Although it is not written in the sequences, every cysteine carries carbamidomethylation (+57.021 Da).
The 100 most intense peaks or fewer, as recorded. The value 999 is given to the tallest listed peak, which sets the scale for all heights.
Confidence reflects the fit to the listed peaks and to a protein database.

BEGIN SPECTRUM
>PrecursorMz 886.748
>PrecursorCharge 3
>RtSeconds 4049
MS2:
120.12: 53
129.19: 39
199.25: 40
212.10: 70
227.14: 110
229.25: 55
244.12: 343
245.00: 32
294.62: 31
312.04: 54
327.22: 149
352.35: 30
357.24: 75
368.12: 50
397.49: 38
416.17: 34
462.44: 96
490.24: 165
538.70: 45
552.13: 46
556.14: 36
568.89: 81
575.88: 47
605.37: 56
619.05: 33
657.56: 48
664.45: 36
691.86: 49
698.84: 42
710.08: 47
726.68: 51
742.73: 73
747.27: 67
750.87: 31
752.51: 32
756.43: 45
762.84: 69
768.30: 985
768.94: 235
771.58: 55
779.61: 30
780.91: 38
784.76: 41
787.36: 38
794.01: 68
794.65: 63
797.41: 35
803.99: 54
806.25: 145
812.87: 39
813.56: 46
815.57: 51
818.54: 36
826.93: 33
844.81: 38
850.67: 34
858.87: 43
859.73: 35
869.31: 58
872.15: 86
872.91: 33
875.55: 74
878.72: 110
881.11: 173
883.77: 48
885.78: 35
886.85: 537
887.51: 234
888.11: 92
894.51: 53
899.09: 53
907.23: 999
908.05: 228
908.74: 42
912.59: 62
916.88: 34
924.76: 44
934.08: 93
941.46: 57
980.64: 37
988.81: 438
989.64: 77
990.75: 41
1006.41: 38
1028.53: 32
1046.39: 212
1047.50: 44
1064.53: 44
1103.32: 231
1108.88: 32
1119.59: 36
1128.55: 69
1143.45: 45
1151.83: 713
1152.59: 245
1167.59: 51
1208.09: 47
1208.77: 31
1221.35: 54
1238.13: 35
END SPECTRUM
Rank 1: WGLPNDYPMTSASYSEQRSELAR
Est. probability: 0.99
Mods: none; Elemental formula: C115H172N32O39S; Monoisotopic mass: 2657.2180 Da; Explained intensity: 41%; Bonds covered: 5 of 22; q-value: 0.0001; Organism: Methylorubrum extorquens; Neutral mass: 2657.222 Da; Residues the ladder does not order: W1-G2, N5-D6, P8-R23
Identified fragments: [(907.23, "y16(2+)"), (768.30, "y20(3+)"), (1151.83, "y20(2+)"), (988.81, "y17(2+)"), (244.12, "b2"), (1103.32, "y19(2+)"), (1046.39, "y18(2+) or a9"), (881.11, "parent-H2O(3+)"), (357.24, "b3")]

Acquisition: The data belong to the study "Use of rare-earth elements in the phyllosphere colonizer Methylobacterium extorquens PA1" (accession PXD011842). The specimen is from Methylorubrum extorquens PA1. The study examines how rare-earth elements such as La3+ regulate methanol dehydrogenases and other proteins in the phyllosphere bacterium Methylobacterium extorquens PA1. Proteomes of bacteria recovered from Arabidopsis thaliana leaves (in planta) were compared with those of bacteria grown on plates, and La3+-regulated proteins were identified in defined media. Experimental condition: strain: PA1; material: bacterial cells. Cleaved with trypsin. The peptide ions were fragmented by HCD; the mass spectrometer was Orbitrap Fusion. The fragment scans are low resolution (about ±0.5 m/z).